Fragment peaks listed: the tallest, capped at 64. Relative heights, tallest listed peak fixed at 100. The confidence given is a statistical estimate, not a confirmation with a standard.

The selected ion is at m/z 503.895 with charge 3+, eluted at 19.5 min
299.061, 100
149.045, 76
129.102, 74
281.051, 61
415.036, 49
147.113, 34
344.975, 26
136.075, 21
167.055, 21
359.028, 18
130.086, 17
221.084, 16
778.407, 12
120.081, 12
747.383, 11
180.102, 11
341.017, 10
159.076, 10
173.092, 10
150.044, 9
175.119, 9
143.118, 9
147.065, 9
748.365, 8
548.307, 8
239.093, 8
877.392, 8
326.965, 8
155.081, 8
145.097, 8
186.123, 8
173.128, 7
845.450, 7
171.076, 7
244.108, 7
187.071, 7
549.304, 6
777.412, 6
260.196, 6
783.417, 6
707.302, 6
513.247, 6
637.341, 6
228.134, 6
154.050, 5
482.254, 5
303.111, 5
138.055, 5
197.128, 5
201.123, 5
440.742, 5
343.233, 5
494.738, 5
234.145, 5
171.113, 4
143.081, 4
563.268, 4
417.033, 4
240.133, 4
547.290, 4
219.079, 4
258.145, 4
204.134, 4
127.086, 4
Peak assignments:
136.075,immonium Y
173.092,a2
303.111,y2
513.247,y4
Top candidate: EAAM(ox)ATYDKPIHM(ox)
Chance of being right: 0.60
Neutral mass: 1508.663 Da

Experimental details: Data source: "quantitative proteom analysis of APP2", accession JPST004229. Sample species: Arabidopsis thaliana. Protein digestion was performed with trypsin. Acquisition: HCD on Orbitrap Exploris 480.